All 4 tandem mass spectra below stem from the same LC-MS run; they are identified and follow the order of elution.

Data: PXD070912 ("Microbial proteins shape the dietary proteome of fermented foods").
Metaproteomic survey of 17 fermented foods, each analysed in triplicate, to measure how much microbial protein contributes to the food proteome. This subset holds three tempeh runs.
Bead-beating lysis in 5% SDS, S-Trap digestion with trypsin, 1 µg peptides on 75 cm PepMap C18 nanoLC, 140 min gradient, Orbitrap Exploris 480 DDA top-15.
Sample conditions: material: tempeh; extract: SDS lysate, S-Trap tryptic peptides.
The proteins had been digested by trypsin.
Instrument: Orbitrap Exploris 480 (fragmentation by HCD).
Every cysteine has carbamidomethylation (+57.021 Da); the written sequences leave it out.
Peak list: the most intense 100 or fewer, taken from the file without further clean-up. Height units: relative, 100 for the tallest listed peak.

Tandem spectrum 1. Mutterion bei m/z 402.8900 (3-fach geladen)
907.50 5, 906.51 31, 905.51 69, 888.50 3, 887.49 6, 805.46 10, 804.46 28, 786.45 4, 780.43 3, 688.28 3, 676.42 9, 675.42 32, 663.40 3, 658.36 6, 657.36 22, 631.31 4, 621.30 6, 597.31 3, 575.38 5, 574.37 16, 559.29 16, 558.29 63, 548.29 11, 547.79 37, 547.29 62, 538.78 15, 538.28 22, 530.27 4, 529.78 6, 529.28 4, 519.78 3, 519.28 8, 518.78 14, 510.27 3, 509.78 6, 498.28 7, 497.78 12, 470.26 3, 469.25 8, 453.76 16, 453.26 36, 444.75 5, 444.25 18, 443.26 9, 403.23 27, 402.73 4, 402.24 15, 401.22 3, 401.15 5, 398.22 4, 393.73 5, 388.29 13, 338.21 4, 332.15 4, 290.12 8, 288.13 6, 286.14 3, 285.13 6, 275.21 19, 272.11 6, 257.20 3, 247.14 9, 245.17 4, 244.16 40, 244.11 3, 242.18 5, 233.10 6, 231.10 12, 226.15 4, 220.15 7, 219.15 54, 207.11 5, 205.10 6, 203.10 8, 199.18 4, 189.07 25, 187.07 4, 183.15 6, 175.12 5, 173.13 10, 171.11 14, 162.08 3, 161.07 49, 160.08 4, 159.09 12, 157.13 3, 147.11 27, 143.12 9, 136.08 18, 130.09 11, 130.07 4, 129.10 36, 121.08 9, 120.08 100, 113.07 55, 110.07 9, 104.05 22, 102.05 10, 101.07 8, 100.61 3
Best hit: IGMTETWLKK
Conf.: near certain
Runners-up: nothing close
Theoretical neutral mass: 1205.6478 Da
Mass error: +0.3 ppm
Neutral mass: 1205.648 Da
Assigned peaks: y1 = 147.11; y2 = 275.21; y3 = 388.29; y4 = 574.37; y5 = 675.42; y5²⁺ = 338.21; y6 = 804.46; y7 = 905.51; y7²⁺ = 453.26; y8²⁺ = 518.78; y9²⁺ = 547.29; b2 = 171.11; y1-H2O = 129.10; y1-NH3 = 130.09; y2-H2O = 257.20; y6-H2O = 786.45; y6-H2O²⁺ = 393.73; y7-H2O²⁺ = 444.25; y8-H2O²⁺ = 509.78; y9-H2O²⁺ = 538.28; a2 = 143.12; int. GMT-H2O = 272.11; int. GMT = 290.12; int. TET = 332.15; int. TWL = 401.22; imm E = 102.05; imm M = 104.05; imm W = 159.09; y7-H2O²⁺ 13C = 444.75; y7²⁺ 13C = 453.76; y8-H2O²⁺ 13C = 510.27; y8²⁺ 13C = 519.28; y8²⁺ 13C2 = 519.78; y9-H2O²⁺ 13C = 538.78; y9²⁺ 13C = 547.79; y9²⁺ 13C2 = 548.29; y4 13C = 575.38; y5 13C = 676.42; y6 13C = 805.46; y7 13C = 906.51

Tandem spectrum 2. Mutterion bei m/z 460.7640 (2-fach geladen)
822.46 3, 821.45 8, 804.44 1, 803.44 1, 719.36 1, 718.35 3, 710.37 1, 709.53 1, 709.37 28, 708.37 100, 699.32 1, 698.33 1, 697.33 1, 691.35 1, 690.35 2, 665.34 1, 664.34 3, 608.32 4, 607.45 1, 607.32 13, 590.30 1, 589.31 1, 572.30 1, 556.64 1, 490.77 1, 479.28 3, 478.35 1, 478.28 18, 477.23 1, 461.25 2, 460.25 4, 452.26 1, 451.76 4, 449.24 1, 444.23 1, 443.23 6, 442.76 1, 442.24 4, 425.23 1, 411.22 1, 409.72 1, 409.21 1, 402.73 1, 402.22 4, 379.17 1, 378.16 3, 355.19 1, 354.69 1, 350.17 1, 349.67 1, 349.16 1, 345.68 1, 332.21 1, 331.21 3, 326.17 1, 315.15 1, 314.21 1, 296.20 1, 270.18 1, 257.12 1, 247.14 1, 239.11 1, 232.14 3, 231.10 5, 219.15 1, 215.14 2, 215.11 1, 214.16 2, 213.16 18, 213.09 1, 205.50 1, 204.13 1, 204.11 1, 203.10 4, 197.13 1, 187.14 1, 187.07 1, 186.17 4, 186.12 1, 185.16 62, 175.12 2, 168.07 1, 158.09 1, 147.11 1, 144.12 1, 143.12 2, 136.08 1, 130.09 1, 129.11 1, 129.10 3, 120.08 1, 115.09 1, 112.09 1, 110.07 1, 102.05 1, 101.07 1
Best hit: VITEFVGR
Conf.: near certain
Runners-up: nothing close
Theoretical neutral mass: 919.5127 Da
Mass error: +0.8 ppm
Neutral mass: 919.513 Da
Assigned peaks: y1 = 175.12; y2 = 232.14; y3 = 331.21; y4 = 478.28; y5 = 607.32; y6 = 708.37; y6²⁺ = 354.69; y7 = 821.45; y7²⁺ = 411.22; b2 = 213.16; b3 = 314.21; y1-NH3 = 158.09; y2-NH3 = 215.11; y5-H2O = 589.31; y6-H2O = 690.35; y6-H2O²⁺ = 345.68; y7-H2O = 803.44; y7-H2O²⁺ = 402.22; b3-H2O = 296.20; b5-H2O = 572.30; a2 = 185.16; precursor-H2O²⁺ = 451.76; int. IT-CO = 187.14; int. IT-H2O = 197.13; int. TE-CO = 203.10; int. TE-H2O = 213.09; int. IT = 215.14; int. FV-CO = 219.15; int. TE = 231.10; int. FV = 247.14; int. TEF = 378.16; imm E = 102.05; imm R-NH3 = 112.09; imm F = 120.08; imm R = 129.11; a2 13C = 186.17; int. TE-CO 13C = 204.11; b2 13C = 214.16; y3 13C = 332.21; y6²⁺ 13C = 355.19; int. TEF 13C = 379.17; y7-H2O²⁺ 13C = 402.73; precursor-H2O²⁺ 13C = 452.26; y4 13C = 479.28; y5 13C = 608.32; y6-H2O 13C = 691.35; y6 13C = 709.37; y6 13C2 = 710.37; y7-H2O 13C = 804.44; y7 13C = 822.46

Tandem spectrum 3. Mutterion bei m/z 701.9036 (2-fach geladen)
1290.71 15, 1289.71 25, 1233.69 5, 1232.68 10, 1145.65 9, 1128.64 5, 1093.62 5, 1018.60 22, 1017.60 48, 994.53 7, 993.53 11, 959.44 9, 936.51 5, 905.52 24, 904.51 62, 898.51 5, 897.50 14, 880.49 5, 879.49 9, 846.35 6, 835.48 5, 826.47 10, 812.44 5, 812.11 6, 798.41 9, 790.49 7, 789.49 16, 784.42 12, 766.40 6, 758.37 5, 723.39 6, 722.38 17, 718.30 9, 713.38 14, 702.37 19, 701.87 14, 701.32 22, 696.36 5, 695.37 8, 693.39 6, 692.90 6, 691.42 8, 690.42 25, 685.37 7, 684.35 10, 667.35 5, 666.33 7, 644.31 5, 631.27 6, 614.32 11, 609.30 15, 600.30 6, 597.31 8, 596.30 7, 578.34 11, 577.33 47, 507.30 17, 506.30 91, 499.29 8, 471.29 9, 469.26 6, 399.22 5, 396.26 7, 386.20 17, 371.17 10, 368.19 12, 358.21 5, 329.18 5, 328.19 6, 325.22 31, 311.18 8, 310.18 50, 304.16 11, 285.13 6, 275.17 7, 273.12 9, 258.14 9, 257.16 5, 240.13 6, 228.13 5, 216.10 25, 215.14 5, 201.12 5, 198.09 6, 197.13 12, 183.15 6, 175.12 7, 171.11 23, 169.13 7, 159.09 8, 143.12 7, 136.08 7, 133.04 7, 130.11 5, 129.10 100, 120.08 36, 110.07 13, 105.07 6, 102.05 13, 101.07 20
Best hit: LGSQLDVLAPVKY
Conf.: near certain
Runners-up: nothing close
Theoretical neutral mass: 1401.7868 Da
Mass error: +4.2 ppm
Neutral mass: 1401.793 Da
Assigned peaks: y2 = 310.18; y4 = 506.30; y5 = 577.33; y6 = 690.42; y7 = 789.49; y8 = 904.51; y9 = 1017.60; y10 = 1145.65; y11 = 1232.68; y12 = 1289.71; b2 = 171.11; b3 = 258.14; b4 = 386.20; b5 = 499.29; b6 = 614.32; b7 = 713.38; b8 = 826.47; b9 = 897.50; b11 = 1093.62; y10-NH3 = 1128.64; b3-H2O = 240.13; b4-H2O = 368.19; b6-H2O = 596.30; b7-H2O = 695.37; b7-NH3 = 696.36; b9-H2O = 879.49; a2 = 143.12; a4 = 358.21; a5 = 471.29; precursor-H2O²⁺ = 692.90; precursor-NH3²⁺ = 693.39; int. PV-CO = 169.13; int. PV = 197.13; int. SQ-H2O = 198.09; int. SQ = 216.10; int. GSQ = 273.12; int. PVK = 325.22; int. LDV = 328.19; int. SQL = 329.18; int. APVK = 396.26; int. DVLA = 399.22; imm Q = 101.07; imm Y = 136.08; y2 13C = 311.18; y4 13C = 507.30; y5 13C = 578.34; y6 13C = 691.42; y7 13C = 790.49; b9-H2O 13C = 880.49; b9 13C = 898.51; y8 13C = 905.52; y9 13C = 1018.60; y11 13C = 1233.69; y12 13C = 1290.71

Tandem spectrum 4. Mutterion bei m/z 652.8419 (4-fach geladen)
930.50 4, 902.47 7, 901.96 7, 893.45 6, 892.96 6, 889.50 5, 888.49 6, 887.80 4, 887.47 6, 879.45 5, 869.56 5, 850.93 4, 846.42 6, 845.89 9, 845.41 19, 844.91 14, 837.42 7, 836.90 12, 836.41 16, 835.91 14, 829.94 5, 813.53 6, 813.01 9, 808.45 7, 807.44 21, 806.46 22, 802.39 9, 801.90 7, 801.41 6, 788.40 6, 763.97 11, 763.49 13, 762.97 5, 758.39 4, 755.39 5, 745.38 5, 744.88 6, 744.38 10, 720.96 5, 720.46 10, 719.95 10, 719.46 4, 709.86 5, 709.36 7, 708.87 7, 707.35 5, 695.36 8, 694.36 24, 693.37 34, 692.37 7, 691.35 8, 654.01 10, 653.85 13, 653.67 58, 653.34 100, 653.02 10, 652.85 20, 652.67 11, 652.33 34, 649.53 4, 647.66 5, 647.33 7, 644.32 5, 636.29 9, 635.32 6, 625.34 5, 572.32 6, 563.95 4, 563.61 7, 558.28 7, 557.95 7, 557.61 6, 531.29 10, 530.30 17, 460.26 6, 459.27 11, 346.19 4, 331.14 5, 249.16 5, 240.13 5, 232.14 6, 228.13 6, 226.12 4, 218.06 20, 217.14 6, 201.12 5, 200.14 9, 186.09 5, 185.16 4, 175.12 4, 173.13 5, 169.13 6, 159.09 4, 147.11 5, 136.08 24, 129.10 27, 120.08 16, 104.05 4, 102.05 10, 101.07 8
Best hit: KNAMFVPHYTLNANSIIYALNGR at M+1
Conf.: very likely
Runners-up: nothing close
Theoretical neutral mass: 2606.3428 Da
Neutral mass: 2607.338 Da (M+1 peak)
Assigned peaks: y1 = 175.12; y2 = 232.14; y3 = 346.19; y4 = 459.27; y5 = 530.30; y6 = 693.37; y7 = 806.46; b6 = 691.35; b7 = 788.40; b12²⁺ = 708.87; b13²⁺ = 744.38; b14²⁺ = 801.41; b15²⁺ = 844.91; b15³⁺ = 563.61; y16-NH3²⁺ = 901.96; b2-NH3 = 226.12; b15-H2O²⁺ = 835.91; b15-NH3²⁺ = 836.41; b16-NH3²⁺ = 892.96; imm M = 104.05; imm F = 120.08; imm Y = 136.08; b15³⁺ 13C = 563.95; b12²⁺ 13C = 709.36; b12²⁺ 13C2 = 709.86; b13²⁺ 13C = 744.88; b13²⁺ 13C2 = 745.38; b15-NH3²⁺ 13C = 836.90; b15²⁺ 13C = 845.41; b16-NH3²⁺ 13C = 893.45; y16-NH3²⁺ 13C = 902.47